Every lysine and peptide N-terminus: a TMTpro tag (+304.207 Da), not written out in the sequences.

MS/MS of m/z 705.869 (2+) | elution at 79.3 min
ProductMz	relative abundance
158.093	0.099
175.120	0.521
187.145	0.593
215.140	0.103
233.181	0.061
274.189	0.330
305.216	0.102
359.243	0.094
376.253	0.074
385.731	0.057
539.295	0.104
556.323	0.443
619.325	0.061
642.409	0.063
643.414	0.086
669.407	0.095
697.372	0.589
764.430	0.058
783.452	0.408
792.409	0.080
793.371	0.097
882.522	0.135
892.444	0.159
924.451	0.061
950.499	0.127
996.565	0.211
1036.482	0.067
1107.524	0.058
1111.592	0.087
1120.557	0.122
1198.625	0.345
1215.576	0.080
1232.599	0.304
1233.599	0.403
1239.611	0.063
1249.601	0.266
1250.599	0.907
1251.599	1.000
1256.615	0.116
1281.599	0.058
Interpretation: AASEEMEALR (prob. 90%)
Formula: C52[13C]7H100N14[15N]2O21S | Calculated mass: 1409.7145 Da | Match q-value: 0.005 | Protein: Disks large homolog 5 (Dlg5, E9Q9R9) | Stretches of unproven order: A2-E5, M6-E7, A8-L9
Explained peaks:
y1-NH3+ 158.093
y1+ 175.120
intact tag 305.216
y3+ 359.243
b1+ 376.253
y5+ 619.325
b5+ 792.409

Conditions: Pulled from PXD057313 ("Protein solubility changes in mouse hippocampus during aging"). Source organism: Mus musculus. Experimental condition: run type: fraction series; material: hippocampus; fraction: 20. Proteolysis: trypsin. Fragment spectra were generated by HCD and measured on Orbitrap Exploris 480.